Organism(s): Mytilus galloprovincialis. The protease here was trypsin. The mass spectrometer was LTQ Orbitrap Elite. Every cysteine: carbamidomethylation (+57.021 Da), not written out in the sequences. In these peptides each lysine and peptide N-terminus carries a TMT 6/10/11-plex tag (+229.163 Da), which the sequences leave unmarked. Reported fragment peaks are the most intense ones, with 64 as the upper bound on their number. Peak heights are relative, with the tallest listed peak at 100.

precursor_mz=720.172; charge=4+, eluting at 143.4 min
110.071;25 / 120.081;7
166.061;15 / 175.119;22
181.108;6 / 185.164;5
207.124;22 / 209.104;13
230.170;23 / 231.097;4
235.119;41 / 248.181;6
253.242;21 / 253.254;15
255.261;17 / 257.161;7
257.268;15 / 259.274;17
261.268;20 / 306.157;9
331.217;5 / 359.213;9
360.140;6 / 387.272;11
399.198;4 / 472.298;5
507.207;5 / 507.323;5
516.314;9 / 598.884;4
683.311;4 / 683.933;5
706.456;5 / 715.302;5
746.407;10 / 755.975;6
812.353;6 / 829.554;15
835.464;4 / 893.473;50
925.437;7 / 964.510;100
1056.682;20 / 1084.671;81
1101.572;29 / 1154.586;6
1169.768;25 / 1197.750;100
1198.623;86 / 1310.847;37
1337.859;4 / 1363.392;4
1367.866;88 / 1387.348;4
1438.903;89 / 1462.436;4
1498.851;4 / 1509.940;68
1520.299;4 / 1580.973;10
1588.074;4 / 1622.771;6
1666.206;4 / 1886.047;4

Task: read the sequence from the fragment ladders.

With m/z 720.172 and charge 4+, the precursor has a neutral mass of 2876.659 Da.

For the y series, read from the C-terminus and start from water plus a proton (19.018):
y1 175.119: +156.101 = R
y3 387.272: +212.153 = a gap that may be L/I + V (this step gives no order)
y4 516.314: +129.042 = E
y6 746.407: +230.093 = a gap that may be E + T, or M + V (this step gives no order)
y7 893.473: +147.066 = F
y8 964.510: +71.037 = A
y9 1101.572: +137.062 = H
y10 1198.623: +97.051 = P
End of the y ladder to MH+: 1679.04 = a stretch of undetermined residues

b series, reading in from the N-terminus, initial value a proton (1.007):
b1 359.213: +358.206 = E with the terminal +229.16
b2 472.298: +113.085 = L/I
b3 829.554: +357.256 = K(+229.16)
b? 1084.671: +255.117 = a stretch of undetermined residues
b? 1310.847: +226.176 = a gap consistent with L/I + L/I
b? 1367.866: +57.019 = G
b? 1438.903: +71.037 = A
b? 1509.940: +71.037 = A
b? 1580.973: +71.033 = A

The complement of y 1198.623 lies 99.08 from b 1580.973: V

What the steps support is ELK[gap 255.117][gap 226.176]GAAAVPHAF[gap 230.093]E[gap 212.153]R; they leave the rest open. Mass does not tell L from I, so L stands for either.

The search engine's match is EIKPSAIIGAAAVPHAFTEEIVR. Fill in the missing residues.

255.117: PSA, 255.122 by calculation
226.176: II, 226.168 by calculation
230.093: TE, 230.090 by calculation
212.153: IV, 212.152 by calculation
Peptide mass: 2876.653 Da (calculated).

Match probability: 99%
Peaks accounted for: 964.51 y8 | 1438.90 b10 | 1367.87 b9 | 1198.62 y10 | 1084.67 b6 | 1509.94 b11 | 893.47 y7 | 235.12 internal PH | 1310.85 b8 | 1101.57 y9 | 110.07 imm. H | 230.17 cleaved tag | 175.12 y1 | 207.12 internal PH-CO | 1056.68 a6 | 829.55 b3 | 209.10 internal HA | 387.27 y3 | 746.41 y6 | 1580.97 b12 | 516.31 y4 | 359.21 b1 | 306.16 internal PHA | 120.08 imm. F | 257.16 y2-NH3 | 181.11 internal HA-CO | 360.14 internal TEE | 507.21 internal FTEE | 507.32 b5++ | 472.30 b2 | 331.22 a1 | 683.31 internal PHAFTE | 231.10 internal TE